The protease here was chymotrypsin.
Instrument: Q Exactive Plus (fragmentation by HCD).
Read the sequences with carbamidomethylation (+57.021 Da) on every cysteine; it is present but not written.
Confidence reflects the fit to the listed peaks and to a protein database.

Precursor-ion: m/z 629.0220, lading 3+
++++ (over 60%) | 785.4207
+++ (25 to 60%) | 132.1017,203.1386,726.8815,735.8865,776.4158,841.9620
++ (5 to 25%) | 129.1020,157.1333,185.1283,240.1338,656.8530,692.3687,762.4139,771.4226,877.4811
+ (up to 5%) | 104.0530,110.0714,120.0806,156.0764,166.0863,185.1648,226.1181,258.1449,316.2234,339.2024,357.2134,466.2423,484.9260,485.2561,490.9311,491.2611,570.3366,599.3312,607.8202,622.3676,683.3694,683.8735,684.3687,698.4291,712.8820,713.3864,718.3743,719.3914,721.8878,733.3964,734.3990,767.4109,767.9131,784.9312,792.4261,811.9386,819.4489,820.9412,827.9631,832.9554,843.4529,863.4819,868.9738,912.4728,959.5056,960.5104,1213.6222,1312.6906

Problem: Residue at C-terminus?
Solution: L/I = leucine or isoleucine.

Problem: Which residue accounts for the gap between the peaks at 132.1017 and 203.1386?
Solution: The difference is 71.0369, which corresponds to alanine (A), residue mass 71.0371.

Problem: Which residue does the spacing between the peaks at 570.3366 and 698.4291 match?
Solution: The interval measures 128.0925 and matches lysine (K), residue mass 128.0950.

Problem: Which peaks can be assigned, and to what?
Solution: y1 +L = 132.1017; y2 +A = 203.1386; y3 +I = 316.2234; b2 +KE = 258.1449; b3 +V = 357.2134; b5 +GR = 570.3366; b6 +K = 698.4291; b12 = 1312.6906; b12(2+) = 656.8530; b13(2+) +A = 692.3687; b14(2+) +S = 735.8865; b15(2+) +V = 785.4207; b16(2+) +I = 841.9620; b17(2+) +A = 877.4811; y2-18 = 185.1283; b2-18 = 240.1338; b3-18 = 339.2024; b13-18(2+) = 683.3694; b14-18(2+) = 726.8815; b15-18(2+) = 776.4158; b16-18(2+) = 832.9554; b17-17(2+) = 868.9738; F immonium = 120.0806; b13-18(2+)+i = 683.8735

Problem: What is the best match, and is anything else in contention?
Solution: KEVGRKPPTFGDASVIAL (very strong, 99%)